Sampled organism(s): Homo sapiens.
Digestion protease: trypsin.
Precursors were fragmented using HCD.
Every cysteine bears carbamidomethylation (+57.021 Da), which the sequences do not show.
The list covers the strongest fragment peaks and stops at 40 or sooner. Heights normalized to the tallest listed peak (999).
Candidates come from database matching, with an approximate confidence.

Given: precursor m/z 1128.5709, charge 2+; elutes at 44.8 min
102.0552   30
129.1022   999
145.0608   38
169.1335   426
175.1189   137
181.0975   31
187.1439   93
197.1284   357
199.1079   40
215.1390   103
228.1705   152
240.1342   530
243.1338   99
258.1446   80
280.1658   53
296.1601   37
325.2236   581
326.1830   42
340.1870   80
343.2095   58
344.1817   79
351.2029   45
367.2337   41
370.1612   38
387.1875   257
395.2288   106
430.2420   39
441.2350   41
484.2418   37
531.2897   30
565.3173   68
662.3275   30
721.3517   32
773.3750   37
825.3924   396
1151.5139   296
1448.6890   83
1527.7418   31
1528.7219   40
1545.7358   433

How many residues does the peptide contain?
The peptide is 20 residues long.

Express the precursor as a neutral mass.
Evaluating 2 × (m/z − 1.00728) gives 2255.127 Da.

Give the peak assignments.
E immonium = 102.0552; b_1 = 145.0608; int(PV-CO) = 169.1335; y_1 = 175.1189; int(PT-H2O) = 181.0975; int(PV) = 197.1284; int(PT) = 199.1079; int(LE-CO) = 215.1390; int(VK) = 228.1705; b_2-H2O = 240.1342; int(LE) = 243.1338; b_2 = 258.1446; int(PPT) = 296.1601; int(PVK) = 325.2236; y_3-NH3 = 326.1830; int(LEP) = 340.1870; y_3 = 343.2095; b_3 = 387.1875; int(PPTV) = 395.2288; y_4 = 430.2420; b_4 = 484.2418; y_5 = 531.2897; y_6 = 662.3275; y_14++ = 773.3750; y_7 = 825.3924; y_10 = 1151.5139; y_13 = 1448.6890; y_14-NH3 = 1528.7219; y_14 = 1545.7358

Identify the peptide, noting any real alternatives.
1. (+43.01)-TLEPVKPPTVPNDYMTSPAR 99%